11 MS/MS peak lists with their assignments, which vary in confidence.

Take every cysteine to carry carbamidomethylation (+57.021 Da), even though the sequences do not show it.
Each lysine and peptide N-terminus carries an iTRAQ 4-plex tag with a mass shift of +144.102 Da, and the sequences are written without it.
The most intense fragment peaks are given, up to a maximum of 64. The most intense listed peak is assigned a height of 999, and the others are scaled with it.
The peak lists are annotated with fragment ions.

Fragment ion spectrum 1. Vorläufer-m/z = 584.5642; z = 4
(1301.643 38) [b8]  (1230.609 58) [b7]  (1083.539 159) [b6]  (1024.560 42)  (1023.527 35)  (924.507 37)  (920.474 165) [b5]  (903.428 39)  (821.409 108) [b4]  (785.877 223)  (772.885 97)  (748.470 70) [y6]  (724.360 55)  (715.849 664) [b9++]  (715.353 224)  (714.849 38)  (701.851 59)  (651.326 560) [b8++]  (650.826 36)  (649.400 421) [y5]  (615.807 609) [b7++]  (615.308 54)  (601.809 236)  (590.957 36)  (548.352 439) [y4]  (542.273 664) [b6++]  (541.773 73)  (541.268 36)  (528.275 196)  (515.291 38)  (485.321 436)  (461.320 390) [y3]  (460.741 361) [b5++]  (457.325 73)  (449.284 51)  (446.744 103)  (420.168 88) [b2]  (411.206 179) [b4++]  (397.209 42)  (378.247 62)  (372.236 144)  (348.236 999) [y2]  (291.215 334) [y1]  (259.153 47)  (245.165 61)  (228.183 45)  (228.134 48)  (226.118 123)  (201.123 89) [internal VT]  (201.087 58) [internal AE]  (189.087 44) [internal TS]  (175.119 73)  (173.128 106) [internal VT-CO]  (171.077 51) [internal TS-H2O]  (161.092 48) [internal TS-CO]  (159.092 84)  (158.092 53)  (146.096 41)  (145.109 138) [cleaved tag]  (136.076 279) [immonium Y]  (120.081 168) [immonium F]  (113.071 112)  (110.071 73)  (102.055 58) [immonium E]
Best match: CDKEVYFAERVTSLGK at M+1 (90%)
Modified residues: only the fixed ones; Cleavages seen: 13 of 15; Protein match: Cysteine-rich protein 1 (Crip1, P63254); Observed mass: 2334.228 Da (M+1 peak); Order taken from the database: C1-D2, K3-E4

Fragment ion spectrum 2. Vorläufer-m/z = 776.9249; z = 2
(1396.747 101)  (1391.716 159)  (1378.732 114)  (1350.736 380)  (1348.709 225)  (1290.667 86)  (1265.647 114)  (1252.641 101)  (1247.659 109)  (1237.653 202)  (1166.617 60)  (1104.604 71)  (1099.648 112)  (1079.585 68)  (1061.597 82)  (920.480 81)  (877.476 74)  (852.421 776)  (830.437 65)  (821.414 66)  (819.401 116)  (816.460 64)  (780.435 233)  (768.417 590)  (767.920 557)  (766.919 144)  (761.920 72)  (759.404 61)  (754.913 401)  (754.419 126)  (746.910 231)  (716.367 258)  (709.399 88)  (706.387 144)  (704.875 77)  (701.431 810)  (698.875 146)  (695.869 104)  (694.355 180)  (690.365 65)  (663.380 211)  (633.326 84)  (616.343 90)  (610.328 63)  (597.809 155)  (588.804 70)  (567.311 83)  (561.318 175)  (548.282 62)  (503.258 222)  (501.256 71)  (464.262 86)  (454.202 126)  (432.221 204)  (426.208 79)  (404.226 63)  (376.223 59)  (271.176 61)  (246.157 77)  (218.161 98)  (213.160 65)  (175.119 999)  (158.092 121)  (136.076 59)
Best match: not identified
Observed mass: 1551.835 Da

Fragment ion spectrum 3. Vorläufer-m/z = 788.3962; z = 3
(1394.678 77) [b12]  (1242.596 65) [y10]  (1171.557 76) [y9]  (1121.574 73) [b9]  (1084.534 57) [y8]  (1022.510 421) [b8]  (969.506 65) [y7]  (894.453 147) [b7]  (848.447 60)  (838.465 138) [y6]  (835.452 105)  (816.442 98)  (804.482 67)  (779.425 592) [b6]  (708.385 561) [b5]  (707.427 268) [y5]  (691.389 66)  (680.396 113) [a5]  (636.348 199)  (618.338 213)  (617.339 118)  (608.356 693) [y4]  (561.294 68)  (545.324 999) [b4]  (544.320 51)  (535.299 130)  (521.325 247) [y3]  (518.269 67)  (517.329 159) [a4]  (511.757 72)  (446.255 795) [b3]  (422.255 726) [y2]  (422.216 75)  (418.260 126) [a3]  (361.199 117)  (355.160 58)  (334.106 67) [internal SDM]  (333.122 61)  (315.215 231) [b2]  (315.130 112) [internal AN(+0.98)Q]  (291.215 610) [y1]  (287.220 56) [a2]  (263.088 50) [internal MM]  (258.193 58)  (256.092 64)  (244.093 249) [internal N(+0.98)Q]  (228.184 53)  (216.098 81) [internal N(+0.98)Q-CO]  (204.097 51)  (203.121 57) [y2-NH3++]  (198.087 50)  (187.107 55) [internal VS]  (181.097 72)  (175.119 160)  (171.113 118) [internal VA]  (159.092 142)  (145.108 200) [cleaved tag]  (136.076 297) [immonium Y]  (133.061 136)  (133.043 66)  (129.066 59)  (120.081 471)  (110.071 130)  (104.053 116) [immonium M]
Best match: GLMVYAN(+0.98)QVASDMMVSVMK (99%)
Modified residues: deamidation on N7; Precursor error: +0.8 ppm; Cleavages seen: 17 of 18; Observed mass: 2362.167 Da; Order taken from the database: G1-L2

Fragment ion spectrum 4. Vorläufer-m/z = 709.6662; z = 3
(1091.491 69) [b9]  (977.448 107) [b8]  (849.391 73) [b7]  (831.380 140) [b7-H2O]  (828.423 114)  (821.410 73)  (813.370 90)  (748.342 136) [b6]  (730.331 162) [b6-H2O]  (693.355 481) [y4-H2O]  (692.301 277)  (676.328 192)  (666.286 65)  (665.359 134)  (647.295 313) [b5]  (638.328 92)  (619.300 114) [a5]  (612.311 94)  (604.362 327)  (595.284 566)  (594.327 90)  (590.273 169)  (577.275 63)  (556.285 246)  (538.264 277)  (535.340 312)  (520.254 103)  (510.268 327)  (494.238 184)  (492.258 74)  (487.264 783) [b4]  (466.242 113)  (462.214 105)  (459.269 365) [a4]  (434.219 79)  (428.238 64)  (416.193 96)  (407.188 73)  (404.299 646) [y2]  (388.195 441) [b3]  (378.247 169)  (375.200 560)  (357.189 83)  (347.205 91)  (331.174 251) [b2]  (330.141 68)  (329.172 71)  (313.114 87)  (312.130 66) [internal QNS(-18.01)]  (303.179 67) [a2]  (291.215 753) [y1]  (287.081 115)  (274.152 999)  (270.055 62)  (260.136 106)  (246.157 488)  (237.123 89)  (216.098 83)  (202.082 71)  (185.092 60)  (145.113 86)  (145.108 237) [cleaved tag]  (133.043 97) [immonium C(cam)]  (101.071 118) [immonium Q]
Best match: GEGVCTTQNS(-18.01)QQCM(+15.99)LK (65%); GEGVCTT(-18.01)QNSQQCM(+15.99)LK (5%)
Localization is not certain.
Observed mass: 2125.977 Da

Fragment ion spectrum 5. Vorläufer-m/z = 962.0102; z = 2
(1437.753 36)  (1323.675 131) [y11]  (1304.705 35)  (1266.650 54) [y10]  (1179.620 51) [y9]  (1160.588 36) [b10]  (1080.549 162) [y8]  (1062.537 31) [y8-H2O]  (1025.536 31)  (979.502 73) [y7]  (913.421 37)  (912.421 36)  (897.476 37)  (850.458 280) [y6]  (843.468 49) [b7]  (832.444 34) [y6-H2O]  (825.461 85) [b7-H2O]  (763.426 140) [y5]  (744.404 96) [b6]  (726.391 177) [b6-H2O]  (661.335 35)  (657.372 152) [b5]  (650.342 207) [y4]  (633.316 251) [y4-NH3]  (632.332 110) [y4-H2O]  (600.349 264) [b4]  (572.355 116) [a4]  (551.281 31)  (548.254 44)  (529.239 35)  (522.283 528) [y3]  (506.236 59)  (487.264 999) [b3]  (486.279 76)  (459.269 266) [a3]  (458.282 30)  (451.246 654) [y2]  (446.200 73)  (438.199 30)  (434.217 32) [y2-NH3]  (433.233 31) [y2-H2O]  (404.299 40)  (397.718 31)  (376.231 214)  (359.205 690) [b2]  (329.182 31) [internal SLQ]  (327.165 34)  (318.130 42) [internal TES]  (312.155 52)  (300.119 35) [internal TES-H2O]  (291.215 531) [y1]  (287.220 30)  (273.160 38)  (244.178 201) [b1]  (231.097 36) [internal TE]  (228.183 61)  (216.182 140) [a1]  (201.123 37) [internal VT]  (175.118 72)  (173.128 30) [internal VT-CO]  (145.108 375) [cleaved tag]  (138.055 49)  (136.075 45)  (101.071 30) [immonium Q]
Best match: VN(+0.98)QIGSVTESLQACK (50%); VN(+0.98)QIGSVTESIQACK (50%)
The sequence fits with Ile and with Leu.
Observed mass: 1922.006 Da

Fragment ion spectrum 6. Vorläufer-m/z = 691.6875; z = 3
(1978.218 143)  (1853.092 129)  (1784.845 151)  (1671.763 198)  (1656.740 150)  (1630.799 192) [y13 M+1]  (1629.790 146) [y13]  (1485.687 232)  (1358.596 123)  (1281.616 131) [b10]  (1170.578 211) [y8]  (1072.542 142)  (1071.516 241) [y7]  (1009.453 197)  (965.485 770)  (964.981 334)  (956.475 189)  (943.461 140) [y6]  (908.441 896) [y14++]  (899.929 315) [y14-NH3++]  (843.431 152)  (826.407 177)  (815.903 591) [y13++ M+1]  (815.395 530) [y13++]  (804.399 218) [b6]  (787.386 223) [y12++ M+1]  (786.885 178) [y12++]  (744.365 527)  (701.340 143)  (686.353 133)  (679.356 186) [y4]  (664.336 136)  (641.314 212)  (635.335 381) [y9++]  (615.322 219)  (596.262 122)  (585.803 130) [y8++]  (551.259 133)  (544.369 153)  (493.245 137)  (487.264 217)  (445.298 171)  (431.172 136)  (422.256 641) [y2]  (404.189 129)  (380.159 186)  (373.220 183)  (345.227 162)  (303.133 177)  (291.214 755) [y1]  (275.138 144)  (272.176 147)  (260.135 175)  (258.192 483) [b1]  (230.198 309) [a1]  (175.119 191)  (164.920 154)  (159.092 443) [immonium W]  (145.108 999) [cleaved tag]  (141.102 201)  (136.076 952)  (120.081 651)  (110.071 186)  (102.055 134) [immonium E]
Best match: LWGTSDVVQEIQEMK with a sodium ion in place of a proton (+21.982 Da) (unlocalised) (90%)
Protein match: Solute carrier family 2, facilitated glucose transporter member 3 (Slc2a3, P32037); Observed mass: 2072.041 Da

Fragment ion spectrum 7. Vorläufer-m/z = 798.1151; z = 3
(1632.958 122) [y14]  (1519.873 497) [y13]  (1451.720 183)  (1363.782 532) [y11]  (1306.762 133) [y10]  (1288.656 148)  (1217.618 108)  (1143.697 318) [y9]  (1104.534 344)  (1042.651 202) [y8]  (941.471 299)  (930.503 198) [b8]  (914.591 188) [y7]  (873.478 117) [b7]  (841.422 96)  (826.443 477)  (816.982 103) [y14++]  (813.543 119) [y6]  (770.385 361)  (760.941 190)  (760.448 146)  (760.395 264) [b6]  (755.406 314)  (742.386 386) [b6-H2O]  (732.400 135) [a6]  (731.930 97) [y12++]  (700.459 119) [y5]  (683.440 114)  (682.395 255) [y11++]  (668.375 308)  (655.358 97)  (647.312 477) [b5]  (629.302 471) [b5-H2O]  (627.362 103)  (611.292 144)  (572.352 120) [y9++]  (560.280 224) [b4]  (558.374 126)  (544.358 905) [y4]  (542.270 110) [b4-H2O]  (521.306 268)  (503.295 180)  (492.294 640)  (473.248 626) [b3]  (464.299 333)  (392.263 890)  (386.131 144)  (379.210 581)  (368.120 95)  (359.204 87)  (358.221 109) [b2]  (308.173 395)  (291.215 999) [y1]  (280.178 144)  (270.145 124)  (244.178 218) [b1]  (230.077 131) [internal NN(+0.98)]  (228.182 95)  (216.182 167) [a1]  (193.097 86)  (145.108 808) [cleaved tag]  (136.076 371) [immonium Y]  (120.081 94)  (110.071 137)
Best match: VNN(+0.98)SSLIGVGYTQTLRPGVK (65%); VN(+0.98)NSSLIGVGYTQTLRPGVK (35%)
Localization is not certain.
Protein match: Non-selective voltage-gated ion channel VDAC2 (Vdac2, Q60930); Observed mass: 2391.323 Da

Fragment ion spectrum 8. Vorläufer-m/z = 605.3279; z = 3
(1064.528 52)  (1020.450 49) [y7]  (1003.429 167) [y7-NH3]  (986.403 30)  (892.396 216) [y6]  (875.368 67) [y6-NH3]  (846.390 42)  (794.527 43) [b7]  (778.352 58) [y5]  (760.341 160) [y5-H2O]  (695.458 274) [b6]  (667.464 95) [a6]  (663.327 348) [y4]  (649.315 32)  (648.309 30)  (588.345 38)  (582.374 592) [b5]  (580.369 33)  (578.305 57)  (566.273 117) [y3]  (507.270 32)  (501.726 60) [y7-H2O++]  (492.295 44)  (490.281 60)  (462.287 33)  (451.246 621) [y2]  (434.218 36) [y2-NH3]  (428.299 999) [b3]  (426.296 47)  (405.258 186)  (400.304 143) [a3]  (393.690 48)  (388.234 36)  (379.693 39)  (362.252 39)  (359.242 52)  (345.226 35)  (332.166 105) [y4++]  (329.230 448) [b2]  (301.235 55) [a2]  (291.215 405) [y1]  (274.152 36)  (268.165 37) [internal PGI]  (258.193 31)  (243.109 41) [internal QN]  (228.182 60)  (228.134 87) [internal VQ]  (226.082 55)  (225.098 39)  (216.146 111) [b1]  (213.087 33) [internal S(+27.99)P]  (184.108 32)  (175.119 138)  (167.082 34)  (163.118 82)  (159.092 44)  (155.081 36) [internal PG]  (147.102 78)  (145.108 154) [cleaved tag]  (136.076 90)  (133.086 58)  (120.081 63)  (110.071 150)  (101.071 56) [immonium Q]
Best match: AIVPGIVQNS(+27.99)PDCK (90%)
Modified residues: formylation on S10; Precursor error: -1.6 ppm; Cleavages seen: 12 of 13; Protein match: L-lactate dehydrogenase C chain (Ldhc, P00342); Observed mass: 1812.962 Da; Order taken from the database: P4-G5

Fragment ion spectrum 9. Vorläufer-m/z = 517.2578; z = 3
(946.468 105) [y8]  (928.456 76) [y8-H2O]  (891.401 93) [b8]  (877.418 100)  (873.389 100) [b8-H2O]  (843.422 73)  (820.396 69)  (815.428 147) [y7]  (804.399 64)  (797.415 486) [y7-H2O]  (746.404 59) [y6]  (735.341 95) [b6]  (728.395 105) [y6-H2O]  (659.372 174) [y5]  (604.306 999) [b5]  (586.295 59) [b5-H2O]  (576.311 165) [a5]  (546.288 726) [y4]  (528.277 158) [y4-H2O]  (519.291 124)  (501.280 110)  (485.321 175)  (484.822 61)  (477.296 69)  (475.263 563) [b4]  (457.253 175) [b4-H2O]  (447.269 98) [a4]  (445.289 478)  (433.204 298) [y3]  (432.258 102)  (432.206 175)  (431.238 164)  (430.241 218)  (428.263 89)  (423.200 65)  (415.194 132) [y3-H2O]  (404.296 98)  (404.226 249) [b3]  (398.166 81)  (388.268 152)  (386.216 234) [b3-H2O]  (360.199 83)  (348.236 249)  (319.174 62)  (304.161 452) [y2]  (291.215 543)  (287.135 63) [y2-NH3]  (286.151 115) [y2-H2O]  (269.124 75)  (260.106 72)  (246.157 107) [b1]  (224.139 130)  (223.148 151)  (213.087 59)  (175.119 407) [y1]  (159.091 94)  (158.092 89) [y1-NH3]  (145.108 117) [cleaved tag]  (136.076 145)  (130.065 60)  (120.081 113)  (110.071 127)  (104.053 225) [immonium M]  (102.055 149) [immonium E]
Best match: TGTAEMS(-18.01)SILEER (70%); TGTAEMSS(-18.01)ILEER (20%)
Localization is not certain.
Protein match: ATP synthase F(1) complex subunit alpha, mitochondrial (Atp5f1a, Q03265); Observed mass: 1548.752 Da

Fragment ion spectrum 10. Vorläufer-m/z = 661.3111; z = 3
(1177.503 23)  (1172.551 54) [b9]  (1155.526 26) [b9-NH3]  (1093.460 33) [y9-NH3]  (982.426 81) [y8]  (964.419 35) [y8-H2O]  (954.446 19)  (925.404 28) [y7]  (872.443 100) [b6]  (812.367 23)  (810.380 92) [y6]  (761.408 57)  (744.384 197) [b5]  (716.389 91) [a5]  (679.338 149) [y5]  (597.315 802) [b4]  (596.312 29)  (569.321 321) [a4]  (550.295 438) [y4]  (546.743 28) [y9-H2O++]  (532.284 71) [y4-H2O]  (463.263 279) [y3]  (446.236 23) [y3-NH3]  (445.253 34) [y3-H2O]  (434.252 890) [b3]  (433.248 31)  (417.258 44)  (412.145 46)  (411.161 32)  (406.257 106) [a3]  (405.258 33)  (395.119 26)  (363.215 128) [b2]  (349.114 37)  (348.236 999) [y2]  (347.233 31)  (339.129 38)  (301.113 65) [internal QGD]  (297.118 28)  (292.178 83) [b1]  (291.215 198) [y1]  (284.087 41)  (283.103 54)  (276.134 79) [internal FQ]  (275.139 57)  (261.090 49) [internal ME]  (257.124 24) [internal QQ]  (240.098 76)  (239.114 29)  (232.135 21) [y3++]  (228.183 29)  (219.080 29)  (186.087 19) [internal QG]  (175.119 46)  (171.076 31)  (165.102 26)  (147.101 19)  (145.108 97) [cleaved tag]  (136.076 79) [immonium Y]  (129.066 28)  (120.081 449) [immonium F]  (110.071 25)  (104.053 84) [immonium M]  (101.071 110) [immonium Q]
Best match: FAAYFQQGDMESN(+0.98)GK (99%)
Modified residues: deamidation on N13; Precursor error: -0.8 ppm; Cleavages seen: 14 of 14; Protein match: Glucose-6-phosphate isomerase (Gpi, P06745); Observed mass: 1980.911 Da; Order taken from the database: none

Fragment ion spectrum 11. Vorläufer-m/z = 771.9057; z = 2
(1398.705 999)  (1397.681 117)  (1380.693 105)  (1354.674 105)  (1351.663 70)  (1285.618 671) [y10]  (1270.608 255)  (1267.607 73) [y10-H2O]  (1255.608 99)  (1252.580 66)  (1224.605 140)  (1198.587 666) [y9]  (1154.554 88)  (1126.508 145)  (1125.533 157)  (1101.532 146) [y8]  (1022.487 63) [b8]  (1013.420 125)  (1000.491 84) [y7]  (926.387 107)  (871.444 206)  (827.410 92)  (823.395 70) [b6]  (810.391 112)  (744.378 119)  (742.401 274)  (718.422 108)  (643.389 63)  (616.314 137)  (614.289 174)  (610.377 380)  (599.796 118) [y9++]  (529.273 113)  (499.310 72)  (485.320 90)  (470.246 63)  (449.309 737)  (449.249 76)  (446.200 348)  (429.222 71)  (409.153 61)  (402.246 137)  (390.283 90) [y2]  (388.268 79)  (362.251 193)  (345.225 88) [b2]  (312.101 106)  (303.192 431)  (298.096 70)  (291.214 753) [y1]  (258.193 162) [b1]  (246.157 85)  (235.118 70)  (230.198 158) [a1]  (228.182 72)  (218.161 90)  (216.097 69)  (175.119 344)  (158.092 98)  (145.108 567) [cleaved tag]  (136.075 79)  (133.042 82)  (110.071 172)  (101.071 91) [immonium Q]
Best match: LSPTEEAQMVK, carrying a sodium ion in place of a proton (+21.982 Da) at an undetermined site (90%)
Protein match: L-lactate dehydrogenase (Ldhal6b, Q8BVP2); Observed mass: 1541.797 Da

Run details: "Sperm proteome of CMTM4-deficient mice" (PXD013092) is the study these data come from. Species of origin: Mus musculus. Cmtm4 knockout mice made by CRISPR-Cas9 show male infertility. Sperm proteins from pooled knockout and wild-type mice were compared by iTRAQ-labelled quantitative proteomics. Pooled sperm proteins reduced with DTT, alkylated with iodoacetamide, trypsin digested overnight, iTRAQ labelled; analysed on a Q Exactive. The sample: material: sperm; itraq mix: Cmtm4 knockout and wild type. The proteins were cleaved with trypsin. Spectrometer: Q Exactive.